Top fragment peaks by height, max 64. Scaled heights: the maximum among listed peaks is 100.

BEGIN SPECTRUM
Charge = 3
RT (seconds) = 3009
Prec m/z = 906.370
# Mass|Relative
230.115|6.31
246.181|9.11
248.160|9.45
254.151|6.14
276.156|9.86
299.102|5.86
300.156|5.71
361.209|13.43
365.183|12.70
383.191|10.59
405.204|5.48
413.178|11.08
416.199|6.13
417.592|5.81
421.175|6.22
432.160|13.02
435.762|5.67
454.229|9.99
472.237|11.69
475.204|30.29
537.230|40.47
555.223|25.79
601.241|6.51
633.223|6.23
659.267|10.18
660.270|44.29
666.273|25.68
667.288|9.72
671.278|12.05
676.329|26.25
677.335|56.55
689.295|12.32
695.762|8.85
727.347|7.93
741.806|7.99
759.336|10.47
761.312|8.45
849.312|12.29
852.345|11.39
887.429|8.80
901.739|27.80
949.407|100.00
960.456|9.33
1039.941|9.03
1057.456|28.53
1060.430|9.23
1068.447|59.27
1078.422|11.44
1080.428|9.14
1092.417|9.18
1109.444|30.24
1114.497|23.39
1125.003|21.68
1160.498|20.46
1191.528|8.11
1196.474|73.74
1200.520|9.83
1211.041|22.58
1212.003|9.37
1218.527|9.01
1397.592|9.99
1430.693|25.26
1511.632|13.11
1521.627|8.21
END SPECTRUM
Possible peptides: {"YDHTTAC[+57.0215]TQQDSLSC[+57.0215]PWEC[+57.0215]ETK": 0.99}
Modified residues: carbamidomethylation on C7, carbamidomethylation on C15 and carbamidomethylation on C19
Molecular formula: C111H165N31O43S3
Theoretical neutral mass: 2716.0840 Da
Protein match: Zinc finger protein 250 (ZNF250, P15622)
Taxon: Homo sapiens
Order not shown by the fragments: Y1-A6, T8-Q9, D11-L13, C19-E20, T21-K22
Labelled peaks: 248.160: y2 | 537.230: y4 | 666.273: y5 | 852.345: y6 | 949.407: y7 | 475.204: y7++ | 1109.444: y8 | 555.223: y8++ | 1196.474: y9 | 1511.632: y12 | 689.295: b6 | 849.312: b7 | 1078.422: b9 | 1521.627: b13 | 761.312: b13++ | 1092.417: y8-NH3 | 671.278: b6-H2O | 1060.430: b9-H2O | 695.762: b12-H2O++ | 230.115: internal TQ | 413.178: internal PWE

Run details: Sample species: Homo sapiens. Conditions of this sample: strain: LoVo. The protein sample was treated with trypsin for digestion. Dissociation method: HCD.